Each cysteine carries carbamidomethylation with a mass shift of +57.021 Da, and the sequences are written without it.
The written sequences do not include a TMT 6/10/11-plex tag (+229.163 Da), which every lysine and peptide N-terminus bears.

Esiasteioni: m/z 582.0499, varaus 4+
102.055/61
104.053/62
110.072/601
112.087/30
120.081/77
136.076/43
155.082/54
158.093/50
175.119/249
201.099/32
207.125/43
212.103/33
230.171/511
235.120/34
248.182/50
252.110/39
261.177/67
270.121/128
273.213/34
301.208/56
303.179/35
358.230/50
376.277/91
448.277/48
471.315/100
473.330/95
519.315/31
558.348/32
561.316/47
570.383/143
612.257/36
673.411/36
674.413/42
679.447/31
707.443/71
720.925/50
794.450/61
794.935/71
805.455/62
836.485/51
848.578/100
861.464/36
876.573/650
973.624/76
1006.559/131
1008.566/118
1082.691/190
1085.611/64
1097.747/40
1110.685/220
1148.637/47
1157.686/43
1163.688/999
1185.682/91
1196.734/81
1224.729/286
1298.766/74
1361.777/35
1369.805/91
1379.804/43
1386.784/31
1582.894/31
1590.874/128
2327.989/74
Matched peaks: y2 270.121; y6 612.257; b2 448.277; b3 519.315; b4 876.573; b5 973.624; b6 1110.685; b7 1224.729; b11 1582.894; y2-H2O 252.110; b9-NH3 1361.777; a4 848.578; a6 1082.691; a7 1196.734; internal GGP 212.103; immonium M 104.053; immonium H 110.072; immonium F 120.081; intact tag 230.171
Best match: FAAKPHNPGFGMGGPMHN (confidence 0.98)
PTMs: only the fixed ones
Calculated mass: 2324.1712 Da
Precursor error: -0.3 ppm
Bond coverage: 9 of 17
Taxon: Homo sapiens
Measured neutral mass: 2324.170 Da
Cleavage: one end was not made by the enzyme

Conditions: The material is from Homo sapiens. Sample details: strain: iPSC line with NKX2-1 GFP and SFTPC tdTomato reporters; material: iPSC-derived alveolar epithelial type 2 cells; genotype: doxycycline-inducible KRAS G12D in AAVS1; extract: whole proteome; tmt mix: doxycycline vs vehicle. For digestion, trypsin was used. Instrument of acquisition: Q Exactive HF-X. The peak lists were processed by MaxQuant, which moves fragments of known charge to their 1+ m/z.